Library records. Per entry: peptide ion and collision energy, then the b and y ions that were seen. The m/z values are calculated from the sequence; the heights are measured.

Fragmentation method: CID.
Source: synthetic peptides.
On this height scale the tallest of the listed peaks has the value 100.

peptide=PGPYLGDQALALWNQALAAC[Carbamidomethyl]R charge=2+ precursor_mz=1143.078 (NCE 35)
335.150, 2 = y(2);
406.187, 3 = y(3);
415.198, 3 = b(4);
477.224, 11 = y(4);
528.282, 11 = b(5);
585.303, 11 = b(6);
590.308, 6 = y(5);
601.809, 2 = y(10)++;
637.327, 2 = y(11)++;
661.345, 12 = y(6);
693.869, 4 = y(12)++;
700.330, 34 = b(7);
789.404, 9 = y(7);
793.417, 5 = y(14)++;
828.389, 5 = b(8);
850.930, 5 = y(15)++;
879.441, 3 = y(16)++;
899.426, 17 = b(9);
903.447, 30 = y(8);
935.983, 5 = y(17)++;
1012.510, 24 = b(10);
1017.515, 2 = y(18)++;
1066.041, 23 = y(19)++;
1083.547, 18 = b(11);
1089.526, 100 = y(9);
1094.552, 4 = y(20)++;
1196.631, 21 = b(12);
1202.610, 49 = y(10);
1273.647, 62 = y(11);
1382.710, 12 = b(13);
1386.731, 38 = y(12);
1457.768, 23 = y(13);
1496.753, 5 = b(14);
1585.827, 45 = y(14);
1624.812, 5 = b(15);
1695.849, 5 = b(16);
1700.854, 8 = y(15);
1757.875, 35 = y(16);
1808.933, 8 = b(17);
1870.959, 5 = y(17);
1879.970, 7 = b(18);
1951.007, 3 = b(19)

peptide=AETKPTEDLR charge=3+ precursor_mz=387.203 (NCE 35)
201.087, 14 = b(2);
202.119, 2 = y(3)++;
288.203, 3 = y(2);
365.690, 3 = y(6)++;
403.230, 4 = y(3);
429.738, 2 = y(7)++;
480.261, 100 = y(8)++;
527.282, 8 = b(5);
532.273, 2 = y(4);
544.783, 8 = y(9)++;
730.373, 7 = y(6)

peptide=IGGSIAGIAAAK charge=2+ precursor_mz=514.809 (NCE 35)
315.166, 11 = b(4);
360.224, 22 = y(4);
428.250, 22 = b(5);
499.287, 44 = b(6);
530.330, 67 = y(6);
601.367, 100 = y(7);
714.451, 33 = y(8);
858.504, 33 = y(10);
915.526, 33 = y(11)

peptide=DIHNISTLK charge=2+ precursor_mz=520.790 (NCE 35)
229.118, 1 = b(2);
260.197, 1 = y(2);
361.245, 2 = y(3);
366.177, 11 = b(3);
406.735, 100 = y(7)++;
448.277, 8 = y(4);
463.277, 32 = y(8)++;
480.220, 5 = b(4);
561.361, 6 = y(5);
593.304, 6 = b(5);
675.404, 26 = y(6);
680.336, 2 = b(6);
812.462, 12 = y(7);
894.468, 3 = b(8)

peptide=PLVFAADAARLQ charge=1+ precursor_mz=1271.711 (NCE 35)
416.262, 2 = y(3);
457.281, 2 = b(4);
487.299, 3 = y(4);
528.318, 4 = b(5);
558.336, 100 = y(5);
599.355, 8 = b(6);
673.363, 5 = y(6);
714.382, 10 = b(7);
744.400, 3 = y(7);
785.419, 5 = b(8);
815.437, 4 = y(8);
856.456, 6 = b(9);
962.505, 6 = y(9);
1012.557, 45 = b(10);
1061.574, 4 = y(10);
1125.641, 38 = b(11);
1174.658, 2 = y(11)

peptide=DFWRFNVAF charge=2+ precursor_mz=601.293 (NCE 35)
237.123, 13 = y(2);
263.103, 2 = b(2);
336.192, 2 = y(3);
449.182, 1 = b(3);
450.235, 1 = y(4);
470.245, 5 = y(7)++;
483.235, 28 = b(7)++;
518.754, 100 = b(8)++;
543.780, 3 = y(8)++;
752.352, 4 = b(5);
753.404, 5 = y(6);
866.394, 7 = b(6);
939.484, 6 = y(7);
965.463, 40 = b(7);
1036.500, 32 = b(8)

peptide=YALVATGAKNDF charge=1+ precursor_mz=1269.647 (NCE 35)
447.260, 1 = b(4);
518.297, 2 = b(5);
523.251, 15 = y(4);
594.288, 6 = y(5);
619.345, 2 = b(6);
651.310, 15 = y(6);
676.366, 5 = b(7);
747.404, 15 = b(8);
752.357, 35 = y(7);
823.394, 37 = y(8);
875.499, 7 = b(9);
922.463, 15 = y(9);
989.541, 25 = b(10);
1035.547, 17 = y(10);
1104.568, 100 = b(11);
1106.584, 5 = y(11)

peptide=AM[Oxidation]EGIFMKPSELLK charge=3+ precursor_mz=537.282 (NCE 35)
219.080, 8 = b(2);
260.197, 2 = y(2);
343.708, 4 = y(6)++;
348.122, 4 = b(3);
373.281, 2 = y(3);
407.755, 5 = y(7)++;
473.276, 2 = y(8)++;
502.324, 4 = y(4);
518.228, 5 = b(5);
546.810, 7 = y(9)++;
603.352, 4 = y(10)++;
631.862, 23 = y(11)++;
665.296, 2 = b(6);
686.408, 24 = y(6);
696.384, 100 = y(12)++;
732.367, 4 = b(13)++;
769.901, 16 = y(13)++;
796.337, 4 = b(7);
814.503, 2 = y(7);
945.544, 1 = y(8)

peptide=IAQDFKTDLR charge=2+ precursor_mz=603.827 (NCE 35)
175.119, 4 = y(1);
288.203, 76 = y(2);
313.187, 2 = b(3);
390.224, 1 = y(6)++;
403.230, 2 = y(3);
428.214, 5 = b(4);
447.738, 3 = y(7)++;
460.230, 3 = b(8)++;
504.278, 19 = y(4);
511.767, 14 = y(8)++;
547.285, 19 = y(9)++;
575.282, 5 = b(5);
632.373, 8 = y(5);
703.377, 3 = b(6);
779.441, 13 = y(6);
804.425, 2 = b(7);
894.468, 12 = y(7);
919.452, 100 = b(8);
1022.527, 4 = y(8);
1032.536, 5 = b(9)

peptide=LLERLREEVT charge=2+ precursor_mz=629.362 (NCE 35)
219.134, 1 = y(2);
227.175, 3 = b(2);
391.256, 12 = b(6)++;
451.756, 27 = y(7)++;
455.777, 23 = b(7)++;
477.219, 1 = y(4);
512.319, 11 = b(4);
516.278, 4 = y(8)++;
520.298, 100 = b(8)++;
569.833, 53 = b(9)++;
572.820, 3 = y(9)++;
746.404, 8 = y(6);
781.504, 2 = b(6);
1138.658, 2 = b(9)

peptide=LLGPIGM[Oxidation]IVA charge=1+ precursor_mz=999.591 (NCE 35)
449.243, 2 = y(4);
494.334, 5 = b(5);
506.264, 2 = y(5);
551.355, 3 = b(6);
698.391, 17 = b(7);
716.401, 15 = y(7);
773.423, 71 = y(8);
811.475, 63 = b(8);
886.507, 2 = y(9);
910.543, 100 = b(9)

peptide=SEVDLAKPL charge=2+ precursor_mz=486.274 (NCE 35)
214.647, 5 = y(4)++;
217.082, 34 = b(2);
229.155, 100 = y(2);
271.189, 2 = y(5)++;
316.150, 18 = b(3);
357.250, 39 = y(3);
372.200, 2 = b(7)++;
378.237, 8 = y(7)++;
420.727, 64 = b(8)++;
428.287, 39 = y(4);
431.177, 9 = b(4);
442.758, 2 = y(8)++;
541.371, 12 = y(5);
544.261, 23 = b(5);
615.298, 58 = b(6);
656.398, 44 = y(6);
743.393, 65 = b(7);
755.466, 55 = y(7);
840.446, 6 = b(8)

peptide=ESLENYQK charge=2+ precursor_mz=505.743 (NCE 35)
147.113, 14 = y(1);
217.082, 2 = b(2);
275.171, 14 = y(2);
276.642, 5 = y(4)++;
330.166, 2 = b(3);
341.164, 5 = y(5)++;
397.706, 28 = y(6)++;
438.235, 40 = y(3);
441.222, 65 = y(7)++;
459.209, 7 = b(4);
552.278, 100 = y(4);
573.251, 2 = b(5);
681.320, 37 = y(5);
736.315, 2 = b(6);
794.404, 12 = y(6);
864.373, 9 = b(7);
881.436, 5 = y(7)

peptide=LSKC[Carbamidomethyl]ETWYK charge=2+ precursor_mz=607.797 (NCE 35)
310.176, 10 = y(2);
329.218, 3 = b(3);
443.692, 1 = y(6)++;
453.213, 1 = b(7)++;
489.249, 10 = b(4);
496.255, 11 = y(3);
507.739, 100 = y(7)++;
534.745, 5 = b(8)++;
551.255, 75 = y(8)++;
597.303, 18 = y(4);
618.292, 3 = b(5);
719.339, 4 = b(6);
726.346, 19 = y(5);
886.376, 86 = y(6);
905.419, 14 = b(7);
1014.471, 15 = y(7);
1068.482, 17 = b(8);
1101.503, 6 = y(8)